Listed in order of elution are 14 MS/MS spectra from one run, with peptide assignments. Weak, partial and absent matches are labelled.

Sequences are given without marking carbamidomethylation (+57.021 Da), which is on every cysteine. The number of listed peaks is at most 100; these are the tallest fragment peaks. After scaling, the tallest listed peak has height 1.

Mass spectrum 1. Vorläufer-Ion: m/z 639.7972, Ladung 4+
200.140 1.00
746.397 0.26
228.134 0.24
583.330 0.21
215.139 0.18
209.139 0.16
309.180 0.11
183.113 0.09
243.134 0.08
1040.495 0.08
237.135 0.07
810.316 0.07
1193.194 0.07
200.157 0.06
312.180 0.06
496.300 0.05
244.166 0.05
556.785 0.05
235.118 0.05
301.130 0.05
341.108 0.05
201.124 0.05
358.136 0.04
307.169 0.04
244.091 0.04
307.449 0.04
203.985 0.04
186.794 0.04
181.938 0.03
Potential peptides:
  NILENDTIYHCNDAHYSALHR 0.90
Chemical formula: C109H162N34O36S
Theoretical neutral mass: 2555.1612 Da
Precursor mass error: -0.6 ppm
Matched intensity: 64%
Marked peaks:
y2	312.180
y4	496.300
y5	583.330
y6	746.397
b2	228.134
a2	200.140
int. TI	215.139
int. LE	243.134
int. YH	301.130

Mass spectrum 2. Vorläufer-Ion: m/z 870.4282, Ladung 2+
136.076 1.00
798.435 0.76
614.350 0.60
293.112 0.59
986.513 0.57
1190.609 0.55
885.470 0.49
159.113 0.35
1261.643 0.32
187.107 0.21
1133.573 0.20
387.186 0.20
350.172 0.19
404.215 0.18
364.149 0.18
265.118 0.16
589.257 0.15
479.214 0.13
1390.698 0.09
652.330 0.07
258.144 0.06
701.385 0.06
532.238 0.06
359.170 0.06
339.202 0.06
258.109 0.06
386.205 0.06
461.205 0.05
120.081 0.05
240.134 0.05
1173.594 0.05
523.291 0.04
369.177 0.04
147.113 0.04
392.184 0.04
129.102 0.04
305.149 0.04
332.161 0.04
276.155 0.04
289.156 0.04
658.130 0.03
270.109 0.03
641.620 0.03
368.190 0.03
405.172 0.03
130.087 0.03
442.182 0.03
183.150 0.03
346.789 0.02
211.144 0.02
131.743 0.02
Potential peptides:
  SVYEAGFTSPSPIQEK 0.99
Chemical formula: C78H118N18O27
Theoretical neutral mass: 1738.8414 Da
Precursor mass error: +0.3 ppm
Matched intensity: 95%
Marked peaks:
y1	147.113
y2	276.155
y3	404.215
y5	614.350
y6	701.385
y7	798.435
y8	885.470
y9	986.513
y10	1133.573
y11	1190.609
y12	1261.643
y13	1390.698
b2	187.107
b3	350.172
b4	479.214
y1-H2O	129.102
y1-NH3	130.087
y2-H2O	258.144
y3-H2O	386.205
y3-NH3	387.186
y11-NH3	1173.594
b3-H2O	332.161
b4-H2O	461.205
b5-H2O	532.238
b6-H2O	589.257
a2	159.113
int. PI-CO	183.150
int. PI	211.144
int. QE	258.109
int. YE-CO	265.118
int. YE	293.112
int. PIQ	339.202
int. YEA	364.149
int. SPSP	369.177
int. VYE	392.184
int. PSPIQ	523.291
int. PSPIQE	652.330
immonium F	120.081
immonium Y	136.076

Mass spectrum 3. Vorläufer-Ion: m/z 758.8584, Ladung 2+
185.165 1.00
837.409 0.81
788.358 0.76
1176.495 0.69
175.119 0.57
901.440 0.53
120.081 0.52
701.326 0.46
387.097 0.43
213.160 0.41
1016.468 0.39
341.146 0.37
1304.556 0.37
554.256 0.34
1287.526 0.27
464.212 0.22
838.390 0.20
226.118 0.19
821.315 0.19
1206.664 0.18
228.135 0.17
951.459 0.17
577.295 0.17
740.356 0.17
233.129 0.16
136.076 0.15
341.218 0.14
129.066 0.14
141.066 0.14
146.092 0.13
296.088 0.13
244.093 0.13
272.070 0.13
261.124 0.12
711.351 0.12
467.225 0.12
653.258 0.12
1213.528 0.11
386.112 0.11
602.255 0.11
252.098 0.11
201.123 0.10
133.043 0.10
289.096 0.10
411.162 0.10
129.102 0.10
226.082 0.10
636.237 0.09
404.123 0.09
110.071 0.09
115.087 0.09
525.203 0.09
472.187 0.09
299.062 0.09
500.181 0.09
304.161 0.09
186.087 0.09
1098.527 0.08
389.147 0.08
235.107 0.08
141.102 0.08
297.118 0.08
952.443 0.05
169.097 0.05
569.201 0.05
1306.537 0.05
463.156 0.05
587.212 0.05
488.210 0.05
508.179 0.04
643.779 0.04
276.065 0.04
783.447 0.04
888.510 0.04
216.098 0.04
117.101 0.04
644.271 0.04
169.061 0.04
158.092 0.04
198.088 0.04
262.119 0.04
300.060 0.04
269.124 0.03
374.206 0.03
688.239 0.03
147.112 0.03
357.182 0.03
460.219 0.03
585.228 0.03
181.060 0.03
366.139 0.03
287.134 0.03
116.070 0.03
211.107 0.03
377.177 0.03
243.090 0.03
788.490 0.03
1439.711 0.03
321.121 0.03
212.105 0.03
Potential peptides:
  LVQCDLSFSYER 0.99
Chemical formula: C66H101N17O22S
Theoretical neutral mass: 1515.7028 Da
Precursor mass error: -0.4 ppm
Matched intensity: 52%
Marked peaks:
y1	175.119
y2	304.161
y3	467.225
y4	554.256
y5	701.326
y6	788.358
y7	901.440
y8	1016.468
y9	1176.495
y10	1304.556
b2	213.160
b3	341.218
y1-NH3	158.092
y2-NH3	287.134
y10-NH3	1287.526
y10-H2O++	643.779
y10-NH3++	644.271
b6-H2O	711.351
a2	185.165
int. LS	201.123
int. VQ	228.135
int. SF	235.107
int. CD	276.065
int. QC	289.096
int. CDL	389.147
int. QCD	404.123
immonium F	120.081
immonium C(cam)	133.043
immonium Y	136.076

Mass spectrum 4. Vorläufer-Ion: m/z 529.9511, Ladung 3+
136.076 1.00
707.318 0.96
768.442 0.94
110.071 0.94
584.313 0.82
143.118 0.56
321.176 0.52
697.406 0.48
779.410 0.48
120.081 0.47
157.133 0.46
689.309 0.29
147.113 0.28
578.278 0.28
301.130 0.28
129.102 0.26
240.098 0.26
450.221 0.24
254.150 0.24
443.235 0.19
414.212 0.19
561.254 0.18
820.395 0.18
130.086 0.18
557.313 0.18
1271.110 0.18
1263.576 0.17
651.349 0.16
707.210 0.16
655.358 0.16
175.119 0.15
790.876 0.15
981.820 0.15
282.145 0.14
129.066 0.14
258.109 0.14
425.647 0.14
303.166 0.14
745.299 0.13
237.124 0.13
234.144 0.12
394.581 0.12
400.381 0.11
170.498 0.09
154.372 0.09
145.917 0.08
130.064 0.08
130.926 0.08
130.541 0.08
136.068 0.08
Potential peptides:
  GLYHLIAIEQESSK 0.99
Chemical formula: C71H114N18O23
Theoretical neutral mass: 1586.8304 Da
Precursor mass error: +0.7 ppm
Matched intensity: 66%
Marked peaks:
y1	147.113
y2	234.144
y3	321.176
y4	450.221
y5	578.278
y6	707.318
y7	820.395
b5	584.313
b6	697.406
b7	768.442
y1-H2O	129.102
y1-NH3	130.086
y3-H2O	303.166
y5-NH3	561.254
y6-H2O	689.309
a2	143.118
int. EQ-H2O	240.098
int. EQ	258.109
int. YH	301.130
int. LYH	414.212
immonium H	110.071
immonium Y	136.076

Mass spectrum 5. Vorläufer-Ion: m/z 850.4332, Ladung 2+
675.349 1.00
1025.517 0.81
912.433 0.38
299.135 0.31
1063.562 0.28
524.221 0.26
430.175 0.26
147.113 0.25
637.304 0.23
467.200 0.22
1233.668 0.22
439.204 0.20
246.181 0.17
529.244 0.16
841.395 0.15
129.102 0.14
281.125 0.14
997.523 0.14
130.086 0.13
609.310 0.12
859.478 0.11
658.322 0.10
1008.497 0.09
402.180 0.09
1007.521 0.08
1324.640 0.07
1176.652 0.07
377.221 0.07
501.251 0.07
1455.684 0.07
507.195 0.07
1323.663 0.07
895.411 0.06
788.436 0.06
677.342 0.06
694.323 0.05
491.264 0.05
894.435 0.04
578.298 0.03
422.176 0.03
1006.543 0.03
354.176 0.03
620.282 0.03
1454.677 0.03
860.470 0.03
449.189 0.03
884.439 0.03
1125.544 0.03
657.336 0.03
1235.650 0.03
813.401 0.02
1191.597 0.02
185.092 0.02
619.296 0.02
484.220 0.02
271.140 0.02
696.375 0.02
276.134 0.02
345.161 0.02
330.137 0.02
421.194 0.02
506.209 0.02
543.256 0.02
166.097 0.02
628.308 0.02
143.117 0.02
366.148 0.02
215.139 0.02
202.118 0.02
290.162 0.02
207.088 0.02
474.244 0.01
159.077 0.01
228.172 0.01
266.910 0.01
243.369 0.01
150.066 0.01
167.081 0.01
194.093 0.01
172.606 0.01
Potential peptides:
  TGGNHGIGFAIPSNMVK 0.99
Chemical formula: C74H118N22O22S
Theoretical neutral mass: 1698.8512 Da
Precursor mass error: +0.4 ppm
Matched intensity: 87%
Marked peaks:
y1	147.113
y2	246.181
y3	377.221
y4	491.264
y5	578.298
y6	675.349
y7	788.436
y8	859.478
y9	1006.543
y10	1063.562
y11	1176.652
y12	1233.668
b2	159.077
b4	330.137
b5	467.200
b6	524.221
b7	637.304
b8	694.323
b9	841.395
b10	912.433
b11	1025.517
b15	1454.677
y1-H2O	129.102
y1-NH3	130.086
y2-H2O	228.172
y4-NH3	474.244
y6-H2O	657.336
y6-NH3	658.322
b5-H2O	449.189
b6-H2O	506.209
b6-NH3	507.195
b7-H2O	619.296
b7-NH3	620.282
b10-NH3	895.411
b11-NH3	1008.497
b13-H2O	1191.597
a5	439.204
a7	609.310
a9	813.401
a10	884.439
a11	997.523
int. PS-H2O	167.081
int. PS	185.092
int. GFA	276.134
int. PSN-H2O	281.125
int. PSN	299.135
int. NMV	345.161
int. PSNM	430.175
int. PSNMV	529.244

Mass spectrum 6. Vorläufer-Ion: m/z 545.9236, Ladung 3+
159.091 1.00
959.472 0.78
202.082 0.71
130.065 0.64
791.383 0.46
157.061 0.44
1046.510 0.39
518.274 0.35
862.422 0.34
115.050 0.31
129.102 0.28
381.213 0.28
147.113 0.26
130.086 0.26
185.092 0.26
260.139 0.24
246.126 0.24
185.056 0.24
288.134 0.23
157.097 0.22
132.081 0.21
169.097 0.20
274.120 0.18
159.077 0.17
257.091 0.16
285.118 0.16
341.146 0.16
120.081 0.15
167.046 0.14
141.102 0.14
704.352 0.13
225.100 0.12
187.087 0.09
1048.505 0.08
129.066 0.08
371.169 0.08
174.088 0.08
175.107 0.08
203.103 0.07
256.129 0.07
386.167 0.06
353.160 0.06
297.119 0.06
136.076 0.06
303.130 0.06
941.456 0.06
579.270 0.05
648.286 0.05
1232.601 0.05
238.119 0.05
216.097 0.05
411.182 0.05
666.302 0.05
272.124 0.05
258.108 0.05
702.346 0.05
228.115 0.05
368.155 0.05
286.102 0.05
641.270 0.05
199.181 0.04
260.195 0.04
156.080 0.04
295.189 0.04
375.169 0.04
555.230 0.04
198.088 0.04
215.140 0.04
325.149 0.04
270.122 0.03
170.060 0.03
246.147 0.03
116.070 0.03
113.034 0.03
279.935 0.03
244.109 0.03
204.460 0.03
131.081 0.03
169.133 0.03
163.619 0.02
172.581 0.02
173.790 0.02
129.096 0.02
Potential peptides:
  SNTTWSPASWHSFK 0.99
Chemical formula: C75H102N20O22
Theoretical neutral mass: 1634.7478 Da
Precursor mass error: +0.7 ppm
Matched intensity: 72%
Marked peaks:
y1	147.113
y3	381.213
y4	518.274
y5	704.352
y6	791.383
y7	862.422
y8	959.472
y9	1046.510
b2	202.082
b3	303.130
y1-H2O	129.102
y1-NH3	130.086
y8-H2O	941.456
b2-NH3	185.056
b3-H2O	285.118
b3-NH3	286.102
b4-H2O	386.167
a2	174.088
int. AS-CO	131.081
int. PA-CO	141.102
int. SP-CO	157.097
int. AS	159.077
int. PA	169.097
int. TT-CO	175.107
int. SP	185.092
int. NT-H2O	198.088
int. TT	203.103
int. NT	216.097
int. HS	225.100
int. SPA-H2O	238.119
int. WS-CO	246.126
int. SPA	256.129
int. TW-CO	260.139
int. TW-H2O	270.122
int. WS	274.120
int. TW	288.134
int. WSP-H2O	353.160
int. WSP	371.169
int. TWS	375.169
int. PASWH	579.270
int. PASWHS	666.302
immonium F	120.081
immonium W	159.091

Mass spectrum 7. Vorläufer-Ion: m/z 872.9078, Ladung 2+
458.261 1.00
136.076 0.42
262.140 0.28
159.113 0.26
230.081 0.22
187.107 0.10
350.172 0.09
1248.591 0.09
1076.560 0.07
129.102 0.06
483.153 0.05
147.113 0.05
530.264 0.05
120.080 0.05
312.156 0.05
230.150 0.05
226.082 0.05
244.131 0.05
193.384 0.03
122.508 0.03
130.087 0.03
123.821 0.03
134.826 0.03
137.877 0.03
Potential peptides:
  SVYM(+15.99)GDADFVSVPVDK 0.90
Chemical formula: C77H117N17O27S
Theoretical neutral mass: 1743.8026 Da
Precursor mass error: -0.9 ppm
Matched intensity: 81%
Marked peaks:
y1	147.113
y2	262.140
y4	458.261
y10	1076.560
b2	187.107
b3	350.172
y1-H2O	129.102
y1-NH3	130.087
y2-H2O	244.131
a2	159.113
int. PVD	312.156
int. YM(+15.99)GD	483.153
immonium F	120.080
immonium Y	136.076

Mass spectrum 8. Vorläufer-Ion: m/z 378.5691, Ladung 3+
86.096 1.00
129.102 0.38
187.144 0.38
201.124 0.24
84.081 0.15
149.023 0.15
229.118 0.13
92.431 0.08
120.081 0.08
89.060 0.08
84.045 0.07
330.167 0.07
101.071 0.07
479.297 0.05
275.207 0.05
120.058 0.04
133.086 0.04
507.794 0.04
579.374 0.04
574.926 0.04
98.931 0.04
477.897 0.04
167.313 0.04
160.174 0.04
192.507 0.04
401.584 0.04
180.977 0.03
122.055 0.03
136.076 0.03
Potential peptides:
  TLDLIVGFKK 0.85
Chemical formula: C54H92N12O14
Theoretical neutral mass: 1132.6856 Da
Precursor mass error: -0.1 ppm
Matched intensity: 72%
Marked peaks:
y2	275.207
y4	479.297
b3	330.167
y1-H2O	129.102
a2	187.144
int. LD-CO	201.124
int. LD	229.118
immonium K-NH3	84.081
immonium L/I	86.096
immonium F	120.081

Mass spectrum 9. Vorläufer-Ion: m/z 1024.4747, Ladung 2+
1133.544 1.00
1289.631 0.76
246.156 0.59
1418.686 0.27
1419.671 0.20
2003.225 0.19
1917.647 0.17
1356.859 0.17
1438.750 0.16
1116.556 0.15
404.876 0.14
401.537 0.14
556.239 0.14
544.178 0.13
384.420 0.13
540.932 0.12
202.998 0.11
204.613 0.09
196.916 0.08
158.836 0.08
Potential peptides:
  DATDNLEGVSQSELEVDAR 0.60
Marked peaks:
y2	246.156
y10	1133.544
y12	1289.631
y13	1418.686

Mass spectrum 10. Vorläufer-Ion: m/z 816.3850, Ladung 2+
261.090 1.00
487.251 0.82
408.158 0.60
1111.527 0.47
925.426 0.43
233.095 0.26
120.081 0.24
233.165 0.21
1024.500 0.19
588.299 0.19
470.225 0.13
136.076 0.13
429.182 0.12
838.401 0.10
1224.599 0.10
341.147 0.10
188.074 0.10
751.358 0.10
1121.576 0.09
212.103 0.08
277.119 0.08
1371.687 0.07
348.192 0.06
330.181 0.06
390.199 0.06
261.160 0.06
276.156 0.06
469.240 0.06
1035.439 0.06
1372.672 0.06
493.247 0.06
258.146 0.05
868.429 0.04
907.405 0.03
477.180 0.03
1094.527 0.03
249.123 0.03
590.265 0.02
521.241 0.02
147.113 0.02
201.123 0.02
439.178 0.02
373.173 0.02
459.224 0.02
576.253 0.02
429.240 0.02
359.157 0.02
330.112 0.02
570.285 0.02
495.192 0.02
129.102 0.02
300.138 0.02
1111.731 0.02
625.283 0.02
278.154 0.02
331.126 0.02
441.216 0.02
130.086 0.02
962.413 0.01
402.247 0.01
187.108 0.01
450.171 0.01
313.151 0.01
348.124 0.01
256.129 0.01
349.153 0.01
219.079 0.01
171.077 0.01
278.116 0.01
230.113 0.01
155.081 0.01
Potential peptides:
  MEFISVSSYTPNEK 0.99
Chemical formula: C72H110N16O25S
Theoretical neutral mass: 1630.7549 Da
Precursor mass error: +0.4 ppm
Matched intensity: 85%
Marked peaks:
y1	147.113
y2	276.156
y3	390.199
y4	487.251
y5	588.299
y6	751.358
y7	838.401
y8	925.426
y9	1024.500
y10	1111.527
y12	1371.687
b2	261.090
b3	408.158
b4	521.241
y1-H2O	129.102
y1-NH3	130.086
y2-H2O	258.146
y3-NH3	373.173
y4-H2O	469.240
y4-NH3	470.225
y5-H2O	570.285
b5-H2O	590.265
a2	233.095
a4	493.247
int. SV	187.108
int. IS	201.123
int. PN	212.103
int. FI-CO	233.165
int. EF-CO	249.123
int. FI	261.160
int. EF	277.119
int. TPN	313.151
int. FIS-H2O	330.181
int. PNE	341.147
int. FIS	348.192
immonium F	120.081
immonium Y	136.076

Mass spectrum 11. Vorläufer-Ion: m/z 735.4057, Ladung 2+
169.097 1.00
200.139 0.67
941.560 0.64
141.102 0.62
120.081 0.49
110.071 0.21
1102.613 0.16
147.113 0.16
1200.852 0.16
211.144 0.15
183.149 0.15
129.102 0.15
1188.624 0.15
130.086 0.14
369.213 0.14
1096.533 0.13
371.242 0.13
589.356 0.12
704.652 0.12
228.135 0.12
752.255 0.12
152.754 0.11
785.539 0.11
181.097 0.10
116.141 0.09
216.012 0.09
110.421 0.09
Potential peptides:
  APLSCPGVVLDTLK 0.90
Chemical formula: C65H112N16O20S
Theoretical neutral mass: 1468.7960 Da
Precursor mass error: +0.6 ppm
Matched intensity: 54%
Marked peaks:
y1	147.113
y5	589.356
y9	941.560
y11	1188.624
b2	169.097
b4	369.213
y1-H2O	129.102
y1-NH3	130.086
a2	141.102
int. PL-CO	183.149
int. PL	211.144

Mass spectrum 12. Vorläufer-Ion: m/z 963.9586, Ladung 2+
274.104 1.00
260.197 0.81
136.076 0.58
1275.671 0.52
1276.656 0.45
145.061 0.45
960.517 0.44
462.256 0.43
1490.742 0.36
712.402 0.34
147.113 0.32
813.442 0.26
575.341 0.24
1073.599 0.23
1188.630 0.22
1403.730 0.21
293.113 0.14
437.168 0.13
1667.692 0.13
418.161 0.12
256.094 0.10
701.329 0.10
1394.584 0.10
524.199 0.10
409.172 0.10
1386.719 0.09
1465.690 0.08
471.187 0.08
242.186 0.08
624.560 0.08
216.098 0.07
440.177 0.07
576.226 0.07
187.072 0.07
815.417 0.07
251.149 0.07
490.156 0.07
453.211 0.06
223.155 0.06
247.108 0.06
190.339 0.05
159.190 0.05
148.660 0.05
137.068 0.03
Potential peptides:
  SGEYSQSDLFTHISDIK 0.50
  SGEYSQSDIFTHISDIK 0.50
Marked peaks (top candidate):
y1	147.113
y2	260.197
y4	462.256
y5	575.341
y6	712.402
y7	813.442
y8	960.517
y9	1073.599
y10	1188.630
y11	1275.671
y12	1403.730
y13	1490.742
b2	145.061
b3	274.104
b4	437.168
b5	524.199
y2-H2O	242.186
b3-H2O	256.094
a4	409.172
int. GE	187.072
int. SQ	216.098
int. HI-CO	223.155
int. HI	251.149
int. EY	293.113
int. SQSD	418.161
int. HISD	453.211
immonium Y	136.076

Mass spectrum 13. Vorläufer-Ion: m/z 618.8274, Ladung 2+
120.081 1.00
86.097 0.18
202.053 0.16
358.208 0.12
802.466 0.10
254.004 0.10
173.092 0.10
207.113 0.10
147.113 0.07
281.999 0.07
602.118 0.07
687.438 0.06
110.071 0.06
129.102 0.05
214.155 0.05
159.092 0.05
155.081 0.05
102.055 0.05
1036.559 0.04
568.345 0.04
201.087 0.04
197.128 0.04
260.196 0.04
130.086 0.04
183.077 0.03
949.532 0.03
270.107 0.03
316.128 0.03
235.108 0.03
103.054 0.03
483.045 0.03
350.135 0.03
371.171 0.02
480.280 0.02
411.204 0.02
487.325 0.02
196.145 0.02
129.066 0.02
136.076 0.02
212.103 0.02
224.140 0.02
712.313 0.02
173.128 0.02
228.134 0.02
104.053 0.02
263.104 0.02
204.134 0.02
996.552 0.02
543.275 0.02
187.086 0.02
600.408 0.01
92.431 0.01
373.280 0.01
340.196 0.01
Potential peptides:
  EASFDSLNLLK 0.50
  EASFDSLNILK 0.50
Marked peaks (top candidate):
y1	147.113
y2	260.196
y3	373.280
y4	487.325
y5	600.408
y6	687.438
y7	802.466
y8	949.532
y9	1036.559
b2	201.087
y1-H2O	129.102
y1-NH3	130.086
b2-H2O	183.077
b3-H2O	270.107
a1	102.055
a2	173.092
int. SF-CO	207.113
int. LN	228.134
int. SF	235.108
int. FD	263.104
int. SFD	350.135
immonium L/I	86.097
immonium F	120.081

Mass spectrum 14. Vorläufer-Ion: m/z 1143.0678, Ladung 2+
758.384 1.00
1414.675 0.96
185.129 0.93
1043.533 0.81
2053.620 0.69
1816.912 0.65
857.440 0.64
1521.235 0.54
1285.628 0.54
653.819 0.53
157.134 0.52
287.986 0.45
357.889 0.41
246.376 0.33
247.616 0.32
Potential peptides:
  ALVGQDSSLENQSVVVDYSFK 0.90
Chemical formula: C100H157N25O36
Theoretical neutral mass: 2284.1223 Da
Precursor mass error: -0.6 ppm
Matched intensity: 58%
Marked peaks:
y6	758.384
y7	857.440
y9	1043.533
y11	1285.628
y12	1414.675
b2	185.129
a2	157.134

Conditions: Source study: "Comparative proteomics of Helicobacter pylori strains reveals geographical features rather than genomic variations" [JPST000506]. Experimental condition: organism: Helicobacter pylori. Protein digestion was performed with trypsin.